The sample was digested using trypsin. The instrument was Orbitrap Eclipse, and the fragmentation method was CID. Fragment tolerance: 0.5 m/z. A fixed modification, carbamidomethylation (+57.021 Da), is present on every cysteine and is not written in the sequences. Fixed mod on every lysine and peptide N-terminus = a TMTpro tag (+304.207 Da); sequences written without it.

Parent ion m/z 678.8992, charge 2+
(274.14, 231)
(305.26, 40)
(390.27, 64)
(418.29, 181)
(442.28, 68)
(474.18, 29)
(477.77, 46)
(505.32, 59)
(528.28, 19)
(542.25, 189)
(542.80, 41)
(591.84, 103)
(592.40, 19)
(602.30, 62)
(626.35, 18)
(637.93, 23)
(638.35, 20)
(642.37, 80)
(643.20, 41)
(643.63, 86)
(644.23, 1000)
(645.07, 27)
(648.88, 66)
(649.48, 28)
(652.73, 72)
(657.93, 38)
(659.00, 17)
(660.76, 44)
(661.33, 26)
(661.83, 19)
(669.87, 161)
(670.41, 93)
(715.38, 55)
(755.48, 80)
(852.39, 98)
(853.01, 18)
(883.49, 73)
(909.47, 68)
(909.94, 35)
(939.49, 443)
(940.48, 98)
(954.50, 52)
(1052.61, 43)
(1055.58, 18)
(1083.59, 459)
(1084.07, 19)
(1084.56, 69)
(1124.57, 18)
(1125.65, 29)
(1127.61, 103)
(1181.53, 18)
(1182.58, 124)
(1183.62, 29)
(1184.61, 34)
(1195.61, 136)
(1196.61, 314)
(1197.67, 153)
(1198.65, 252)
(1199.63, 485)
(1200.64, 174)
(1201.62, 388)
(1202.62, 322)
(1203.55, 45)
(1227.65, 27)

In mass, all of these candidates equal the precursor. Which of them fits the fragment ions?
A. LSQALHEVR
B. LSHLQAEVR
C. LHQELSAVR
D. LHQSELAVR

LSHLQAEVR, candidate B. Totals of matched b and y ions: 11 for A, 18 for B, 7 for C and 7 for D.

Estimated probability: 99%
Ions assigned:
m/z 1083.59: b7
m/z 939.49: y8
m/z 274.14: y2
m/z 542.25: b7(2+)
m/z 418.29: b1
m/z 669.87: prec-18(2+)
m/z 1182.58: b8
m/z 591.84: b8(2+)
m/z 852.39: y7
m/z 940.48: y8+i
m/z 642.37: b3
m/z 755.48: b4
m/z 883.49: b5
m/z 442.28: b5(2+)
m/z 390.27: a1
m/z 602.30: y5
m/z 505.32: b2
m/z 715.38: y6
m/z 954.50: b6
m/z 477.77: b6(2+)
m/z 643.20: b3+i
m/z 474.18: y4
m/z 1183.62: b8+i